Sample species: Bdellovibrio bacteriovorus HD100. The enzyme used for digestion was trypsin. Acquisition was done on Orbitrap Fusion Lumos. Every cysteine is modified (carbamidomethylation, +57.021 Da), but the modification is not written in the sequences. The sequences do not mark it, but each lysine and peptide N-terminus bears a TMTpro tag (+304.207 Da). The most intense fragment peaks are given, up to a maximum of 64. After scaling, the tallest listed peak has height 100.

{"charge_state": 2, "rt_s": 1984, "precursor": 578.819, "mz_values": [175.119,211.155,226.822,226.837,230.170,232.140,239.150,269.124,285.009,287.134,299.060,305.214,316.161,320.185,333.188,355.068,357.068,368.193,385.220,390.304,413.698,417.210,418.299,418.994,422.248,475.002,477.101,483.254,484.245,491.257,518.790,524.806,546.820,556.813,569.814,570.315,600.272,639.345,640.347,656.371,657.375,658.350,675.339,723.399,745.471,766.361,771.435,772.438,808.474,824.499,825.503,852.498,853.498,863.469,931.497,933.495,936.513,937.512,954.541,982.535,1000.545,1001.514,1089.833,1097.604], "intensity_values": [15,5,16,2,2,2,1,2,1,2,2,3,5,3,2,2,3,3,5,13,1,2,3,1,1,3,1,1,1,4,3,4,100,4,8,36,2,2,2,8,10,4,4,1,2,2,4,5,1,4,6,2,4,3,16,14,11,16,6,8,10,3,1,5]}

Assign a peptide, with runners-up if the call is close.
#1 IM(ox)TGTTGR 99%

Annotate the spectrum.
y1	175.119
y2	232.140
intact tag	305.214
y3-NH3	316.161
y3	333.188
a1	390.304
y4-NH3	417.210
b1	418.299
y5	491.257
parent-CH4SO^2	546.820
parent-H2O^2	569.814
y7-CH4SO	675.339
b4	723.399

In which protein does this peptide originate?
Metallo-beta-lactamase superfamily protein (Bd3353, Q6MI25), residues 91 to 98.

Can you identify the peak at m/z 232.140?
The peak at m/z 232.140 comes from y2, that is, the last 2 residues (GR), charge 1+.

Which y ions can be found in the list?
y1, y2, y3 and y5.